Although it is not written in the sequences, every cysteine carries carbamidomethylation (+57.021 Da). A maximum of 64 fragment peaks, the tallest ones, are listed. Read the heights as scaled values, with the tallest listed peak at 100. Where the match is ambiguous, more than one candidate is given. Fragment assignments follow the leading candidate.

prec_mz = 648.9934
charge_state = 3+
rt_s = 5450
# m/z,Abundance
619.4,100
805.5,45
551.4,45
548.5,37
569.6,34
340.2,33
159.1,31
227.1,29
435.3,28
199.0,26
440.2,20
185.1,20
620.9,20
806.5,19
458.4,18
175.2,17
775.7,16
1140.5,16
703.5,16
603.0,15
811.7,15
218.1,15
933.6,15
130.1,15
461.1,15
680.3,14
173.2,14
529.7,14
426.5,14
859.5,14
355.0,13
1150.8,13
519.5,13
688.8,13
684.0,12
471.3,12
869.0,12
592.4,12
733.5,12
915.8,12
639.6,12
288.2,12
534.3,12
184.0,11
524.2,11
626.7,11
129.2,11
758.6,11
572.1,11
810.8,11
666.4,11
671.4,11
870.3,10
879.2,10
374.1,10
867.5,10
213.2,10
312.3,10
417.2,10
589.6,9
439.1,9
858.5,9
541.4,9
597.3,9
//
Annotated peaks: y5 (619.4) | y6 (805.5) | b5-H2O (551.4) | y4 (548.5) | imm W (159.1) | y3 (435.3) | y6 isotope (806.5) | y1 (175.2) | b10 (1140.5) | y7 (933.6) | y2 (288.2) | b6 (666.4) | b2-NH3 (213.2) | y14^2+ (858.5)
Ranking: {"QTPEIPEGCQWAIFLR": "confident, 99%"}
Modified residues: only the fixed ones
Formula: C88H133N23O25S
Calculated mass: 1943.9564 Da
From protein: Maltokinase (treS, A0A1S1P8L9)
Organism: Methylorubrum extorquens
Measured neutral mass: 1943.958 Da
Order not shown by the fragments: Q1-T2, P3-P6, E7-C9

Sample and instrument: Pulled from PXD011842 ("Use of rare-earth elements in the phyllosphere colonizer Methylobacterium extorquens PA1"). Organism: Methylorubrum extorquens PA1. Recorded for this sample: strain: PA1; material: bacterial cells. Proteins were proteolysed with trypsin. For these measurements the instrument was Orbitrap Fusion and fragmentation was done by HCD. Fragment masses are of low resolution, good to about 0.5 m/z.